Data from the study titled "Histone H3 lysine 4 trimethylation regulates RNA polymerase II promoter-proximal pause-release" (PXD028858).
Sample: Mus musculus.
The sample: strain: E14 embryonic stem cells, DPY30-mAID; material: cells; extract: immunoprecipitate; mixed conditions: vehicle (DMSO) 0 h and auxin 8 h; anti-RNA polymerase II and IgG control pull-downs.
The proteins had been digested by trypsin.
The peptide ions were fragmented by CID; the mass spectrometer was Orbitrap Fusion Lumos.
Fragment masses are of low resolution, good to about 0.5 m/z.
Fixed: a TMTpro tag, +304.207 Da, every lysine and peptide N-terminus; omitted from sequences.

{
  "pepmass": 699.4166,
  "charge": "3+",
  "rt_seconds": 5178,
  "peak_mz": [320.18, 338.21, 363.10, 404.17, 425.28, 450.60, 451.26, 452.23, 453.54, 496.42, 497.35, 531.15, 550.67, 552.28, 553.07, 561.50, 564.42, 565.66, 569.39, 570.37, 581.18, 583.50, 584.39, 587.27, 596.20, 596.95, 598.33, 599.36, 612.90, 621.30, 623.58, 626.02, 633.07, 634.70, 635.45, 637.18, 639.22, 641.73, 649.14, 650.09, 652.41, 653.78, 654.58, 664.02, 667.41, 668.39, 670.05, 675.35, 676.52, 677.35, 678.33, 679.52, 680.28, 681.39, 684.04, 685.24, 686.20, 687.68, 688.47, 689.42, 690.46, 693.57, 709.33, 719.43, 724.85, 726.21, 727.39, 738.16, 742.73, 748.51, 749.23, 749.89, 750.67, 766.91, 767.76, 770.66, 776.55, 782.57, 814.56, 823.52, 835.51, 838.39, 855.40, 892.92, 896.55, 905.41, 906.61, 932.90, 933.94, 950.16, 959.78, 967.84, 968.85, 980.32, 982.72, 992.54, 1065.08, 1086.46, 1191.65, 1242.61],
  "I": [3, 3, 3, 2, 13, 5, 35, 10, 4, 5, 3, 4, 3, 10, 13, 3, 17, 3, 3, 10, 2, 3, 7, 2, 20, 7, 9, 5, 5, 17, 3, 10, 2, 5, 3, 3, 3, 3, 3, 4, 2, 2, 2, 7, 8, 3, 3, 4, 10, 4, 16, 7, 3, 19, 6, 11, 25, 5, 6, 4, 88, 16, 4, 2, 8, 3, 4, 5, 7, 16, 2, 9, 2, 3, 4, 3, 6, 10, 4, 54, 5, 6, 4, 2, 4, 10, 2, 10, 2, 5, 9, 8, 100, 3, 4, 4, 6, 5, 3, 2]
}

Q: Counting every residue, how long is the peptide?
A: Length: 13 residues.

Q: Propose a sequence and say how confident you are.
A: RVQFGVLSPDELK - 99%

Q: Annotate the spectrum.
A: [(451.26, "y1"), (452.23, "y1 13C"), (553.07, "b7++"), (564.42, "y2"), (596.20, "b8++"), (676.52, "y3-NH3"), (677.35, "y3-NH3 13C"), (688.47, "b3"), (823.52, "b12++"), (835.51, "b4"), (905.41, "y5"), (906.61, "y5 13C"), (992.54, "y6"), (1191.65, "b8")]

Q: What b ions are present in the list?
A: b3, b4, b7, b8 and b12.

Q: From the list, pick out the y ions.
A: y1, y2, y5 and y6.